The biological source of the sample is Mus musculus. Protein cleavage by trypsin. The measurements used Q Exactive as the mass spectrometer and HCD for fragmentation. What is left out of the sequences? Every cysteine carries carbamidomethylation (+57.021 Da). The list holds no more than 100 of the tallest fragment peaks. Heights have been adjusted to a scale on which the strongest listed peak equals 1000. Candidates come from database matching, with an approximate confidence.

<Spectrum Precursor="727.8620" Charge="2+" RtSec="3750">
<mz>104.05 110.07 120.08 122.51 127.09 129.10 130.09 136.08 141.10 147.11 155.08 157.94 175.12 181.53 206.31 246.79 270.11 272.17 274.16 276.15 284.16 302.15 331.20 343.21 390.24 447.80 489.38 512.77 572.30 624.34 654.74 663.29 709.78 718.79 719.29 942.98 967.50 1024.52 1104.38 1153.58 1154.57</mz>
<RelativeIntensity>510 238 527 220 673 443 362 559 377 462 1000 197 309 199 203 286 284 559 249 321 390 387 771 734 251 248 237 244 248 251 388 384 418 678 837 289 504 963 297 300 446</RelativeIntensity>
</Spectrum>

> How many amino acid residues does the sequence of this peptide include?
Its length is 13 residues.

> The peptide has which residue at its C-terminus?
Residue: arginine (R).

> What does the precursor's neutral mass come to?
1453.709 Da, from (m/z − 1.00728) × 2.

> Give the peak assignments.
immonium H 110.07
immonium F 120.08
a2+ 127.09
immonium Y 136.08
b2+ 155.08
y1+ 175.12
y2+ 272.17
a3+ 274.16
b3+ 302.15
y3+ 343.21
y9++ 512.77
y8+ 967.50
y9+ 1024.52
y10+ 1153.58

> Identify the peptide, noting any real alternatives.
  GPFEGPNYHIAPR - 99%

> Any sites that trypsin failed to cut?
Zero.

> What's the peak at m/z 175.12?
For m/z 175.12, the assignment is y1+: the last residue (R), charge 1+.

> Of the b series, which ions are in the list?
b2 and b3.

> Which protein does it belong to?
Medium-wave-sensitive opsin 1 (Opn1mw, O35599), residues 33 to 45.